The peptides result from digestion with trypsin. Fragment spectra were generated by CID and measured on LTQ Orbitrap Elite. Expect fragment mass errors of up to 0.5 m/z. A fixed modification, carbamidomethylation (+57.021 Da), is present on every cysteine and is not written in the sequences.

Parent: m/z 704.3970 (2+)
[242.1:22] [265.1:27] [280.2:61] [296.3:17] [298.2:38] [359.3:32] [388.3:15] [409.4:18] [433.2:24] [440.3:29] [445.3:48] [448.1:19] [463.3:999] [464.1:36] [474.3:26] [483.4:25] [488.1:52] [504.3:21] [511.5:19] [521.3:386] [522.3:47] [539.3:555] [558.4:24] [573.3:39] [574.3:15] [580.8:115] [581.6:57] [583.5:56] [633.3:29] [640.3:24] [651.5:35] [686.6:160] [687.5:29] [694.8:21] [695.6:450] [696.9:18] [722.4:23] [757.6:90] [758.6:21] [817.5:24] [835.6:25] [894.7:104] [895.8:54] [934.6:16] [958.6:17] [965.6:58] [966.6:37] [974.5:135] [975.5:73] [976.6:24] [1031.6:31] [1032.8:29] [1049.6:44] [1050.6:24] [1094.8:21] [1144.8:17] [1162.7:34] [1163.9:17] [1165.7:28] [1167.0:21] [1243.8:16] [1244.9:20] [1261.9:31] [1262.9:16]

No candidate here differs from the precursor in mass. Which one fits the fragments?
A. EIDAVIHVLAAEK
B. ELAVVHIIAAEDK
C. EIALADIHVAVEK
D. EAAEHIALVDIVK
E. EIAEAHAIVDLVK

(E)
Tally of matched b and y ions: 6 for A, 6 for B, 5 for C, 15 for D and 21 for E.

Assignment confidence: 99%
Assigned peaks: 296.3 is b3-H2O, 359.3 is y3, 474.3 is y4, 483.4 is y9++, 583.5 is y11++, 633.3 is b6-H2O, 651.5 is b6, 686.6 is y6, 687.5 is y6 M+1, 695.6 is parent-H2O++, 722.4 is b7, 757.6 is y7, 758.6 is y7 M+1, 817.5 is b8-H2O, 835.6 is b8, 894.7 is y8, 895.8 is y8 M+1, 934.6 is b9, 965.6 is y9, 966.6 is y9 M+1, 1031.6 is b10-H2O, 1049.6 is b10, 1050.6 is b10 M+1, 1094.8 is y10, 1162.7 is b11, 1163.9 is b11 M+1, 1165.7 is y11, 1243.8 is b12-H2O